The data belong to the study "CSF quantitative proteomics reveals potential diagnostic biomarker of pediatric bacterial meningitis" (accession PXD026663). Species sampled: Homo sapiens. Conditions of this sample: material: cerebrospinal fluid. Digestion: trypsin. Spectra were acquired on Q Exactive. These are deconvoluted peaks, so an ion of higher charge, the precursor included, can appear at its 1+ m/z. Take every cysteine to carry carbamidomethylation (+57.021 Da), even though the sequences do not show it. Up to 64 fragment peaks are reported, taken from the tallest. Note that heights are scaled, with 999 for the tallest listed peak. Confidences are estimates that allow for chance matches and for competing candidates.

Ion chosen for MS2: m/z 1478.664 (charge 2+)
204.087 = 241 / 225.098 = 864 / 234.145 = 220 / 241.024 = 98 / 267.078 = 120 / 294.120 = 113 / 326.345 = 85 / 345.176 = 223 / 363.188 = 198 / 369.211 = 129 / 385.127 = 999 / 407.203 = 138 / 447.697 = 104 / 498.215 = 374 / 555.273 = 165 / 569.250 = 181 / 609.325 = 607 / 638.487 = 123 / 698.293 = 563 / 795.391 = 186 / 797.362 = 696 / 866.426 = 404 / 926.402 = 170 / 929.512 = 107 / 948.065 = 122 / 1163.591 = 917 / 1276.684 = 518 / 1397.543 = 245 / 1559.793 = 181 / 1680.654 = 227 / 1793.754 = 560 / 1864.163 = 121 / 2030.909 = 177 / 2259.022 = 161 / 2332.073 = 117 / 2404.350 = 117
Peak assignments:
ion	m/z
y2 +SK	234.145
y3 +E	363.188
y5 +FV	609.325
y7 +AD	795.391
y8 +A	866.426
y11 +PSL	1163.591
y12 +L	1276.684
y15 +PAD	1559.793
y21	2259.022
b2 +SH	225.098
b3 +C	385.127
b4 +I	498.215
b5 +A	569.250
b6 +E	698.293
b7 +V	797.362
b8 +E	926.402
b12	1397.543
b15 +PAD	1680.654
b16 +L	1793.754
y3-H2O	345.176
int(PSLA)	369.211
int(PSLAAD)	555.273
Leading candidate: SHCIAEVEND(-h2o)EMPADLPSLAADFVESK, 0.70; alternatively SHCIAEVENDE(-h2o)MPADLPSLAADFVESK, 0.15
Localization is not certain.
Neutral mass: 2955.313 Da